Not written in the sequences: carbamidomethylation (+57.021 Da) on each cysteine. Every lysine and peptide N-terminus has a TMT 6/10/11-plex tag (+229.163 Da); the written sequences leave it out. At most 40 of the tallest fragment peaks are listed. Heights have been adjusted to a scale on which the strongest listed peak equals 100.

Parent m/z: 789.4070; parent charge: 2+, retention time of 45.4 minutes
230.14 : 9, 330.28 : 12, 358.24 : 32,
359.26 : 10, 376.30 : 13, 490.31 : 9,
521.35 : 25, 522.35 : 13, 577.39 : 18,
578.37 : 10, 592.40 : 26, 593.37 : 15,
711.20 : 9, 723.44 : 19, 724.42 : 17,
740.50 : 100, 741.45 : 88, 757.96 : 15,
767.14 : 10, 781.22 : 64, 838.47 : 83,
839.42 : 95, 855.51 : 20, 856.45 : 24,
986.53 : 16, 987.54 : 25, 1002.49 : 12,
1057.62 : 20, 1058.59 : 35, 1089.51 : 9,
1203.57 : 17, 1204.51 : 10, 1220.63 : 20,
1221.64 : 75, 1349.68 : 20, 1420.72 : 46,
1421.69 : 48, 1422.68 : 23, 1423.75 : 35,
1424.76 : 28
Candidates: {"QYAMDYSNK": "99%"}
Mods: only the fixed ones | Molecular formula: C64[13C]8H110N14[15N]2O21S | Monoisotopic mass: 1576.7961 Da | Error: +2.1 ppm | Matched intensity: 38% | Backbone bonds with an ion: 8 of 8 | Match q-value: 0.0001 | Protein's organism: Homo sapiens | Neutral mass: 1576.799 Da
Assignments:
- a_1, 330.28
- b_1, 358.24
- b_1 isotope, 359.26
- y_1, 376.30
- y_2, 490.31
- b_2, 521.35
- y_3, 577.39
- b_3, 592.40
- b_4, 723.44
- y_4, 740.50
- b_5, 838.47
- y_5, 855.51
- y_6, 986.53
- y_7, 1057.62
- y_8-NH3, 1203.57
- y_8-NH3 isotope, 1204.51
- y_8, 1220.63

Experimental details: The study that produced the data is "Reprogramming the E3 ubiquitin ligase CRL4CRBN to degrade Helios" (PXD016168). Sample origin: Homo sapiens. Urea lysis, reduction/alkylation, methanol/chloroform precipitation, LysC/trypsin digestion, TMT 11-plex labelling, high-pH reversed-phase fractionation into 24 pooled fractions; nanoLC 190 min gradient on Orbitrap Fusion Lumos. Sample conditions: run type: fraction series; strain: Jurkat; material: cells; health: T-cell acute lymphoblastic leukemia cell line; time: 4 hours; tmt channels: vehicle (DMSO) x3, ALV1 1 µM, ALV2 1 µM; fraction: 10. Cleavage enzyme: trypsin. Fragmentation was carried out by CID, with Orbitrap Fusion Lumos as the instrument. MS2 resolution: low (0.5 m/z tolerance).